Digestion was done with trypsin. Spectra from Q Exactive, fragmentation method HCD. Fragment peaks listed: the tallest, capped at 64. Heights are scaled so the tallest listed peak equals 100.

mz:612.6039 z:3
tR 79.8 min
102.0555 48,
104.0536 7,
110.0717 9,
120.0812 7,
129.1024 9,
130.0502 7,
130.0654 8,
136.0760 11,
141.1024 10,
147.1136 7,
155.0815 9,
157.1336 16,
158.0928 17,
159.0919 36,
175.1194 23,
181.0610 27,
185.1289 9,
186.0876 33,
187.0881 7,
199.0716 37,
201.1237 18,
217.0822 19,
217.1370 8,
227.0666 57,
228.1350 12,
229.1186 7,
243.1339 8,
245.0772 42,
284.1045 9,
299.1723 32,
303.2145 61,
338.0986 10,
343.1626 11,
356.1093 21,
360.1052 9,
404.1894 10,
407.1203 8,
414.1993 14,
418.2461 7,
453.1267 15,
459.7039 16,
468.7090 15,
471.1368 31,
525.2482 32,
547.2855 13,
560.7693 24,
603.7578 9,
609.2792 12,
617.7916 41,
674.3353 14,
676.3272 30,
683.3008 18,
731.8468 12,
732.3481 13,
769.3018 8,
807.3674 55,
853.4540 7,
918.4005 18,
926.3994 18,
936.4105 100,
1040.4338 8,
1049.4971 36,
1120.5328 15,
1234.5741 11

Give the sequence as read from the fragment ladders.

The neutral mass of the precursor (m/z 612.6039, 3+) is 1834.790 Da.

y series, C-terminal residue first, counted from water plus a proton (19.018):
y1 175.1194: +156.1016 = R
y2 303.2145: +128.0951 = K
y3 418.2461: +115.0316 = D
y4 547.2855: +129.0394 = E
y5 676.3272: +129.0417 = E
y6 807.3674: +131.0402 = M
y7 936.4105: +129.0431 = E
y8 1049.4971: +113.0866 = L/I
y9 1120.5328: +71.0357 = A
y10 1234.5741: +114.0413 = N
The gap from the last y ion to the whole peptide (MH+) is 601.22, which corresponds to residues left unassigned

From these steps alone: [gap 601.22]NALEMEEDKR. L = Leu or Ile.

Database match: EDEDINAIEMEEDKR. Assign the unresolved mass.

601.22: EDEDI, 601.223 by calculation
Calculated mass 1834.789 Da; observed 1834.790 Da.

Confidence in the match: 99%
Interpreted peaks: 102.0555 = a1, 104.0536 = M immonium, 157.1336 = internal-AI-CO, 158.0928 = y1-NH3, 175.1194 = y1, 185.1289 = internal-AI, 186.0876 = internal-NA, 201.1237 = internal-DI-CO, 217.0822 = a2, 227.0666 = b2-H2O, 228.1350 = internal-IN, 229.1186 = internal-DI, 243.1339 = internal-IE, 245.0772 = b2, 299.1723 = internal-INA, 303.2145 = y2, 343.1626 = internal-DIN, 356.1093 = b3-H2O, 360.1052 = internal-DED, 404.1894 = y6 2+, 414.1993 = internal-DINA, 418.2461 = y3, 459.7039 = y7-H2O 2+, 468.7090 = y7 2+, 471.1368 = b4-H2O, 525.2482 = y8 2+, 547.2855 = y4, 560.7693 = y9 2+, 609.2792 = y10-NH3 2+, 617.7916 = y10 2+, 674.3353 = y11 2+, 676.3272 = y5, 731.8468 = y12 2+, 732.3481 = y12 2+ M+1, 769.3018 = b7-H2O, 807.3674 = y6, 918.4005 = y7-H2O, 936.4105 = y7, 1049.4971 = y8, 1120.5328 = y9, 1234.5741 = y10